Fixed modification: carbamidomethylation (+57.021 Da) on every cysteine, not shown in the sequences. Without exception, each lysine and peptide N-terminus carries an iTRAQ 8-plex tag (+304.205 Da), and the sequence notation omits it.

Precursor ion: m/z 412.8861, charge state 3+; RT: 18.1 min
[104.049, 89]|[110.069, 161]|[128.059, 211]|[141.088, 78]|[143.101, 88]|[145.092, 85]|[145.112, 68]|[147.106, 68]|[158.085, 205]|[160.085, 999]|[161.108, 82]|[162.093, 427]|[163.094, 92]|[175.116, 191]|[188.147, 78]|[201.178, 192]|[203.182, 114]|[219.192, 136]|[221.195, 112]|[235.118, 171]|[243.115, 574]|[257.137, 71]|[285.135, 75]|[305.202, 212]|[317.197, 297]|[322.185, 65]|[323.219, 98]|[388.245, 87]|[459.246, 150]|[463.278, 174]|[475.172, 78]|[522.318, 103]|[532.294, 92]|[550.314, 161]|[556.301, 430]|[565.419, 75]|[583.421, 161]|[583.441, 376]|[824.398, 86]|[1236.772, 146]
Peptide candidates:
1) TGSMPHFR (99%)
PTMs: only the fixed ones | Calculated monoisotopic mass: 1235.6388 Da | Share of listed intensity explained: 21% | Protein match: Chondroitin sulfate proteoglycan 4 (Cspg4, Q8VHY0) | Protein positions: 2082-2089 | Taxon: Mus musculus
Annotation: 110.069 imm H | 175.116 y1 | 322.185 y2 | 459.246 y3 | 463.278 b2 | 522.318 a3 | 532.294 b3-H2O | 550.314 b3 | 556.301 y4

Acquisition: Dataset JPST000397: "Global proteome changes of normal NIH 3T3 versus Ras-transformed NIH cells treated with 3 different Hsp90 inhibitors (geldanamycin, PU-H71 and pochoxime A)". This sample is of Mus musculus origin. Recorded for this sample: material: cultured fibroblast cells; time: 24 h treatment; medium: DMEM with 10% fetal bovine serum; mixed in run: normal NIH-3T3 and Ras-transformed NIH-3T3 cells treated with vehicle (DMSO), geldanamycin, PU-H71 or pochoxime A. The digest was prepared with trypsin. Data acquired on TripleTOF 5600.